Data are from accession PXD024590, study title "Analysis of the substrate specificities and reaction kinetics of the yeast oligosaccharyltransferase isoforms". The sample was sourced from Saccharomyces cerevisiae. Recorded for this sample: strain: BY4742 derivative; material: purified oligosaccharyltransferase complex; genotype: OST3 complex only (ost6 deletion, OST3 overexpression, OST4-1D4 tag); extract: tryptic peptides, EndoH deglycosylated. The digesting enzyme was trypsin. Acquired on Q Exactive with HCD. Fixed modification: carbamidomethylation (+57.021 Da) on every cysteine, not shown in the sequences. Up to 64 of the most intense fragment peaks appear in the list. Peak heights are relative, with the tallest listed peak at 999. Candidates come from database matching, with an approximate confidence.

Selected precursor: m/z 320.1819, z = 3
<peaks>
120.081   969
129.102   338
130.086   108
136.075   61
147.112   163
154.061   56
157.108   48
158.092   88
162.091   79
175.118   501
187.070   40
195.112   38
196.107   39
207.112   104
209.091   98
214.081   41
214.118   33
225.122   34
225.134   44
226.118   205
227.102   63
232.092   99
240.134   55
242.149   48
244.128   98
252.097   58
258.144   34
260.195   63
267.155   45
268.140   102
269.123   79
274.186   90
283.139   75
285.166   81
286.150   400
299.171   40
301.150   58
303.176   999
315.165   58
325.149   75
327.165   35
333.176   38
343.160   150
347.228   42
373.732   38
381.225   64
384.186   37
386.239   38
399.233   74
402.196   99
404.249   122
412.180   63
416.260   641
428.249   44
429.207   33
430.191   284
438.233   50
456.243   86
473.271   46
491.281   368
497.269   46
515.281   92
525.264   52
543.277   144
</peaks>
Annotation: 157.11 [y1-H2O], 158.09 [y1-NH3], 175.12 [y1], 187.07 [int GE], 226.12 [b2-H2O], 227.10 [b2-NH3], 242.15 [int LQ], 244.13 [b2], 283.14 [b3-H2O], 285.17 [y2-H2O], 286.15 [y2-NH3], 301.15 [b3], 303.18 [y2], 315.17 [int KGE], 399.23 [y3-NH3], 402.20 [a4], 412.18 [b4-H2O], 416.26 [y3], 428.25 [int KGEI], 430.19 [b4], 515.28 [a5], 525.26 [b5-H2O], 543.28 [b5]
Top hit: DKGEILQR [confident]
Formula: C40H71N13O14 | Calculated monoisotopic mass: 957.5243 Da | Intensity explained: 51% | Protein match: V-type proton ATPase subunit d (VMA6, P32366) | Protein's organism: Saccharomyces cerevisiae | Order not shown by the fragments: D1-K2